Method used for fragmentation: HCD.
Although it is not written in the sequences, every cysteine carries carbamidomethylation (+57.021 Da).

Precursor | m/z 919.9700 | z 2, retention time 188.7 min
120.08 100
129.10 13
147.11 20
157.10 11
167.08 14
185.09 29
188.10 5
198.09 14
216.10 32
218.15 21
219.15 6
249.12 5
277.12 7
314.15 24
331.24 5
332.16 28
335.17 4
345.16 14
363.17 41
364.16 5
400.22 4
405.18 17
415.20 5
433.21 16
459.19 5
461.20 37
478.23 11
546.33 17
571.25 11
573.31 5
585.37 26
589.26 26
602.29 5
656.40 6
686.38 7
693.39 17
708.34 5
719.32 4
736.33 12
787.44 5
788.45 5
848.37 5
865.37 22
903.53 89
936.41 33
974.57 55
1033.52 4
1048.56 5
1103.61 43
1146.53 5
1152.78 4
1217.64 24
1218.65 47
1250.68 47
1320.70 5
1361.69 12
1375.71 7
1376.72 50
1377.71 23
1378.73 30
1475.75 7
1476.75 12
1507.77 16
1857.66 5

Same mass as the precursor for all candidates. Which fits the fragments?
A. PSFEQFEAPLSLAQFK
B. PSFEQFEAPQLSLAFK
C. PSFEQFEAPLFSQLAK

Result: C, PSFEQFEAPLFSQLAK.

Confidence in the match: very strong
Labelled peaks:
m/z 120.08: immonium F
m/z 903.53: y8
m/z 974.57: y9
m/z 1250.68: y11
m/z 1103.61: y10
m/z 363.17: int(FSQ)
m/z 461.20: b4
m/z 936.41: b8
m/z 216.10: int(SQ)
m/z 1378.73: y12
m/z 185.09: b2
m/z 332.16: b3
m/z 589.26: b5
m/z 314.15: b3-H2O
m/z 865.37: b7
m/z 218.15: y2
m/z 147.11: y1
m/z 405.18: int(FEQ)
m/z 546.33: y5
m/z 693.39: y6
m/z 1507.77: y13
m/z 433.21: a4
m/z 198.09: int(SQ-H2O)
m/z 345.16: int(FSQ-H2O)
m/z 167.08: b2-H2O
m/z 129.10: y1-H2O
m/z 736.33: b6
m/z 1361.69: y12-NH3
m/z 157.10: a2
m/z 571.25: b5-H2O
m/z 277.12: int(FE)
m/z 686.38: int(PLFSQL)
m/z 331.24: y3
m/z 1146.53: b10
m/z 188.10: int(SQ-CO)
m/z 708.34: a6
m/z 249.12: int(FE-CO)
m/z 400.22: int(SQLA)
m/z 719.32: b6-NH3